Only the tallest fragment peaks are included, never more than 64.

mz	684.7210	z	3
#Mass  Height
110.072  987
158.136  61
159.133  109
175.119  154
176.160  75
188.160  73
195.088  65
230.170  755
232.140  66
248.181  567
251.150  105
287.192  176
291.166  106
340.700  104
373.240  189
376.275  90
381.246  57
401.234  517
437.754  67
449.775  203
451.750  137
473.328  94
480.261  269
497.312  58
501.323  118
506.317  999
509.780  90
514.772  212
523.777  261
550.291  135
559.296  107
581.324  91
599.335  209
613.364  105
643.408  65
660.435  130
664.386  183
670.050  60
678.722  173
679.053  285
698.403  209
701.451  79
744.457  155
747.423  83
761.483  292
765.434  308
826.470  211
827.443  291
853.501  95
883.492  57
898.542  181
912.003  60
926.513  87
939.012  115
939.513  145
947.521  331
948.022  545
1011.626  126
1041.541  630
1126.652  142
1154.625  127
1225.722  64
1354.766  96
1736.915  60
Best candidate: (+229.16)-GNPTVEVDLHTAK(+229.16)GR, probability 99%
PTMs: a TMT 6/10/11-plex tag on the N-terminus and a TMT 6/10/11-plex tag on K13; Monoisotopic mass: 2051.1529 Da; Backbone bonds with an ion: 12 of 14; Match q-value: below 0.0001; From protein: Beta-enolase (ENO3, F7C959); Protein positions: 30-44; Organism: Equus caballus; Observed mass: 2051.141 Da; Residues the ladder does not order: P3-T4, A12-K13
Peaks accounted for: imm. H at 110.07, y1 at 175.12, tag ion at 230.17, y2 at 232.14, internal-LH at 251.15, b1 at 287.19, a2 at 373.24, y5²⁺ at 381.25, b2 at 401.23, y6²⁺ at 449.78, y7-H2O²⁺ at 497.31, y7²⁺ at 506.32, b4-H2O at 581.32, b4 at 599.34, y9²⁺ at 613.36, y4-NH3 at 643.41, y4 at 660.44, prec-H2O³⁺ at 678.72, prec-NH3³⁺ at 679.05, b5 at 698.40, y5-NH3 at 744.46, y5 at 761.48, y13²⁺ at 826.47, b6 at 827.44, y14²⁺ at 883.49, y6 at 898.54, b7 at 926.51, y7 at 1011.63, b8 at 1041.54, y8 at 1126.65, b9 at 1154.63, y9 at 1225.72, y10 at 1354.77

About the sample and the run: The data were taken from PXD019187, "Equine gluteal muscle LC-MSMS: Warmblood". The sample under study is from Equus caballus. Sample conditions: strain: Warmblood; material: gluteus medius muscle; mixed groups: myofibrillar myopathy and control horses in one TMT10 set; extract: RIPA buffer protein extract, tryptic peptides. Enzyme: trypsin. Recorded on Q Exactive HF.